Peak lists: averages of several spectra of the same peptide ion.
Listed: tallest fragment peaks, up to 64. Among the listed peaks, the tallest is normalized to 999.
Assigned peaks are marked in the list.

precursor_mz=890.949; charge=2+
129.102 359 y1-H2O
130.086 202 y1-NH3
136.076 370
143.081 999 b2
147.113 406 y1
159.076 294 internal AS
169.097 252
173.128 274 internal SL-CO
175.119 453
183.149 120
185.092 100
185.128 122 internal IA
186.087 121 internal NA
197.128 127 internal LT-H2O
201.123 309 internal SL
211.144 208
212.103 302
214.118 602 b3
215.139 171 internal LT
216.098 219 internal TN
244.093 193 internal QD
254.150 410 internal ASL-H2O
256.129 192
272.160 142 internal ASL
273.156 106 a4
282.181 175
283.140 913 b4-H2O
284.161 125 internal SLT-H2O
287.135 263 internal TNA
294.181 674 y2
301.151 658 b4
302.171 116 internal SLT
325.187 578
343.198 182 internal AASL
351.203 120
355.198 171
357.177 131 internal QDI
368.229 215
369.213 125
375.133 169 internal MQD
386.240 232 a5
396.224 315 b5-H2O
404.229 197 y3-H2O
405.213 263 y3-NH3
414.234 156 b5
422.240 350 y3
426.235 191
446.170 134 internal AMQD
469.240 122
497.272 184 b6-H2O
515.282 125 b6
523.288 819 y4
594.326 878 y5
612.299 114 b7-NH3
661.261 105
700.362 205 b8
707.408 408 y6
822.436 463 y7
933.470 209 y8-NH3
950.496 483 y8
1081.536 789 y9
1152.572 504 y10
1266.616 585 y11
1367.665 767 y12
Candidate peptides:
1. AAASLTNAMQDIATQFK (high, 99%)
PTMs: none; Backbone bonds with an ion: 15 of 16; Protein: Molybdate-binding protein ModA (modA, P37329); Protein positions: 33-49; Taxon: Escherichia coli

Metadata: Biological source: Escherichia coli. For these spectra the fragmentation method was HCD.